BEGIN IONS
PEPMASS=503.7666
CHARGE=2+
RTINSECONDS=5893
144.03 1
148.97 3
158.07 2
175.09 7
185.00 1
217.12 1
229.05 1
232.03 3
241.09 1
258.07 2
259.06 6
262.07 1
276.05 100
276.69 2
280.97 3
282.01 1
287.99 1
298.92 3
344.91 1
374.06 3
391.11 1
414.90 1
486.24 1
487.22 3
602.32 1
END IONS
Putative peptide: KM(ox)QVDLEK
Confidence: very low
Fragment assignments: b2 or y2 276.05, y4-NH3 487.22

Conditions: Sample: Homo sapiens. The sample: run type: fraction series; material: subcutaneous adipose tissue; fraction: gel slice 1. For digestion, trypsin was used. MS/MS acquired on Orbitrap Fusion Lumos. Fragment m/z values are accurate only to about 0.5.